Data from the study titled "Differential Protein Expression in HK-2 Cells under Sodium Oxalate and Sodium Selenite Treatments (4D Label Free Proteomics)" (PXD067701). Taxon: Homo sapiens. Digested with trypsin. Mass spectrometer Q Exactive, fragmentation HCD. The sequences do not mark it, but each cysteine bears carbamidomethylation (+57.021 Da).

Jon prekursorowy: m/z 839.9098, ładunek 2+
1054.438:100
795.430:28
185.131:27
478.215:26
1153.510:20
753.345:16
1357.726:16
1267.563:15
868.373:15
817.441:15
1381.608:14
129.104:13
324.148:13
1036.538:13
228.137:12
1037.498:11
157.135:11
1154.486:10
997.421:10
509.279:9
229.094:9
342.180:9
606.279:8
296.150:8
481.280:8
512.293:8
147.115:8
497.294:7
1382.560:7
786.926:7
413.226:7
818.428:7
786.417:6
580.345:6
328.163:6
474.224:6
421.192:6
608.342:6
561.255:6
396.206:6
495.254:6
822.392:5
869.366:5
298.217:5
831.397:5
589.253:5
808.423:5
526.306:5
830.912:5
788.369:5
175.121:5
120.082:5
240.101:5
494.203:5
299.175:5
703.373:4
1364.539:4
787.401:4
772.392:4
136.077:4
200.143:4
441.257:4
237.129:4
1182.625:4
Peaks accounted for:
147.115	y1
421.192	y4
478.215	y5
606.279	y6
753.345	y7
868.373	y8
997.421	y9
1054.438	y10
1153.510	y11
1267.563	y12
1381.608	y13
185.131	b2
298.217	b3
526.306	b5
129.104	y1-H2O
589.253	y6-NH3
509.279	b5-NH3
157.135	a2
831.397	precursor-NH3^2
200.143	int(LN-CO)
228.137	int(LN)
299.175	int(ALN)
328.163	int(NNV)
342.180	int(LNN)
120.082	immonium F
Best hit: IALNNVGEDFQGGGCK
P(correct): 99%
Modifications: only the fixed ones; Formula: C70H111N21O25S; Mass error: +16.1 ppm; Intensity explained: 55%; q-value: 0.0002; Organism: Homo sapiens; Measured neutral mass: 1677.805 Da; Cleavage: one end was not made by the enzyme; Residues whose order the peaks leave open: I1-A2, G13-C15